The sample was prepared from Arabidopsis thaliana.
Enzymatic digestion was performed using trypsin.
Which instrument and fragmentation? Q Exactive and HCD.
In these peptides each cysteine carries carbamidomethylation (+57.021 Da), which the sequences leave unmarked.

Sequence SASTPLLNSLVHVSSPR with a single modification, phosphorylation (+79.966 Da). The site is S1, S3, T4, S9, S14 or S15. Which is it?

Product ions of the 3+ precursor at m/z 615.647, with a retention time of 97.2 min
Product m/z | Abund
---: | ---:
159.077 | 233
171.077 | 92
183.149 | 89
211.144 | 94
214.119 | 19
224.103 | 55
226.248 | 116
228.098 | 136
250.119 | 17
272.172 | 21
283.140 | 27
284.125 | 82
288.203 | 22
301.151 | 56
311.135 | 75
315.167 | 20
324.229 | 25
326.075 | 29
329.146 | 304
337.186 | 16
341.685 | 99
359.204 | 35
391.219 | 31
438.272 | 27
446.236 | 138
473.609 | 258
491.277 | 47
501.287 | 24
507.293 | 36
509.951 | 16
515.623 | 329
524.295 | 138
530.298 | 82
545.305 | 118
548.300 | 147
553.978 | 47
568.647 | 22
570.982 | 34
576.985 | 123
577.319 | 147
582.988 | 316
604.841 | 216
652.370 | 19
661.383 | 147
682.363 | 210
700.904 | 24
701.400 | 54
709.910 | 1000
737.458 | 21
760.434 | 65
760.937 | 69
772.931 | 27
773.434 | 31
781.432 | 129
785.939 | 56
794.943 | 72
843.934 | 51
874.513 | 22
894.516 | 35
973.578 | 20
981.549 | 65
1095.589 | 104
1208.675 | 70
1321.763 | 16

Judged by b3 at 326.075 and y14(2+) at 760.434, the fit is to S3 and not to T4. A fit to b2 at 159.077 and y15(2+) at 843.934 is obtained with S3 and not with S1. On the basis of y10(2+) at 548.300, y11(2+) at 604.841 and y13(2+) at 709.910, the site that fits is S3, not S9. The location is S3: SAS(ph)TPLLNSLVHVSSPR.

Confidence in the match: 0.99
Ions assigned: 272.17 [y2], 359.20 [y3], 446.24 [y4], 545.31 [y5], 682.36 [y6], 341.69 [y6(2+)], 781.43 [y7], 391.22 [y7(2+)], 894.52 [y8], 981.55 [y9], 491.28 [y9(2+)], 1095.59 [y10], 548.30 [y10(2+)], 1208.68 [y11], 604.84 [y11(2+)], 1321.76 [y12], 661.38 [y12(2+)], 709.91 [y13(2+)], 760.43 [y14(2+)], 507.29 [y14(3+)], 843.93 [y15(2+)], 159.08 [b2], 326.08 [b3], 700.90 [y13-H2O(2+)], 701.40 [y13-NH3(2+)], 794.94 [y15-H3PO4(2+)], 228.10 [b3-H3PO4], 329.15 [b4-H3PO4], 652.37 [b7-H3PO4], 582.99 [precursor-H3PO4(3+)], 183.15 [internal PL-CO], 211.14 [internal PL], 315.17 [internal LNS], 324.23 [internal PLL], 438.27 [internal PLLN], 760.94 [y14(2+) 13C]